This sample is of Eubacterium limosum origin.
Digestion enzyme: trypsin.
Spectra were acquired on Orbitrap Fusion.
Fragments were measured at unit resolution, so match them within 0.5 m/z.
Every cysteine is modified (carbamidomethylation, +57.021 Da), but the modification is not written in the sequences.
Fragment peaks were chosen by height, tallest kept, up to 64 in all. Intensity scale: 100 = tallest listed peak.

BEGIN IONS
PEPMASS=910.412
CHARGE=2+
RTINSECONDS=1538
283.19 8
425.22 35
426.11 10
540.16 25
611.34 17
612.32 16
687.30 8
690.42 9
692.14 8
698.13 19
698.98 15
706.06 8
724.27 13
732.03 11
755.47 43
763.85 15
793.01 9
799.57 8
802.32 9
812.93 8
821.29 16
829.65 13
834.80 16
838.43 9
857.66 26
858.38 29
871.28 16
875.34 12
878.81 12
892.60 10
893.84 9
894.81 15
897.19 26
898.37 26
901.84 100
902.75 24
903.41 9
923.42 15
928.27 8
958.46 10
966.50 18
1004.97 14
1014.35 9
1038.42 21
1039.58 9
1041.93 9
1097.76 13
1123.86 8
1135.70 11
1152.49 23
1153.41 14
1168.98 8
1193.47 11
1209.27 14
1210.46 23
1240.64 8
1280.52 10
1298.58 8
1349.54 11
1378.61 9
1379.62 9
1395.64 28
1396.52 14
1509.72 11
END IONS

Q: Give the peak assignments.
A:
mz,ion
425.22,y3 +YDK
611.34,y5 +AD
724.27,y6 +L
923.42,y8 +QA
1038.42,y9 +D
1152.49,y10 +N
1509.72,y13 +DNK
755.47,y13 2+
426.11,b3 +YFD
1395.64,b12
1378.61,b12-NH3
283.19,a2
540.16,y4 or b4
1280.52,b11 or y11
901.84,prec-H2O 2+
1039.58,y9 isotope
1153.41,y10 isotope
1379.62,b12-NH3 isotope
1396.52,b12 isotope

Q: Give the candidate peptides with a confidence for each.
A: YFDNKNDQALADYDK (99%)

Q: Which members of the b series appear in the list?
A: b3 and b12.

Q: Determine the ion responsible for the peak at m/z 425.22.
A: The identity of the m/z 425.22 peak is y3: the last 3 residues (YDK), charge 1+.